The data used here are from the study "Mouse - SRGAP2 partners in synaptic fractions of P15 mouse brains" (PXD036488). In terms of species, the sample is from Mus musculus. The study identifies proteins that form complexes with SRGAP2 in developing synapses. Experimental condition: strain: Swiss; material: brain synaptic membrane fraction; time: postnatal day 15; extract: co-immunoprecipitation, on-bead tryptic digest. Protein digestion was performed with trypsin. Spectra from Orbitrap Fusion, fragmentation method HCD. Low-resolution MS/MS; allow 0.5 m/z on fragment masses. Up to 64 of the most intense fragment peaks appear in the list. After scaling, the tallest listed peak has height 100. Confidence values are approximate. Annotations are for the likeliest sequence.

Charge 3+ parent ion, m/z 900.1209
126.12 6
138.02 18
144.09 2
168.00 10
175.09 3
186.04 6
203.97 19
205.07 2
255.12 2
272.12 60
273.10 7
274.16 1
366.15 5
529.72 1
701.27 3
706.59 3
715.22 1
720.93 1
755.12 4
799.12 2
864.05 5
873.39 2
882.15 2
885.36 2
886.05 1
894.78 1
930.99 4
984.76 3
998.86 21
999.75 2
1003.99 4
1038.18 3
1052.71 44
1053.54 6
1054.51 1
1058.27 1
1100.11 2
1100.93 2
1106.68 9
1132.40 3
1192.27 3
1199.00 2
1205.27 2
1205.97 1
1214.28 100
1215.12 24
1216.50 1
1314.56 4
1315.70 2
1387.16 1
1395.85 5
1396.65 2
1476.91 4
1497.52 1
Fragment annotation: y1 175.09, y2 272.12, y7 701.27, b3²⁺ 186.04, b16²⁺ 864.05, b24²⁺ 1214.28
Ranked matches:
1. TLRQQTSSRPQASVGEPSSSGLGDPR (prob. 0.90)
Formula: C109H184N38O42 | Calculated mass: 2697.3430 Da | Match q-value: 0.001 | Organism: Mus musculus | Neutral mass: 2697.341 Da | Stretches of unproven order: T1-R3, Q4-E16, P17-S19, S20-D24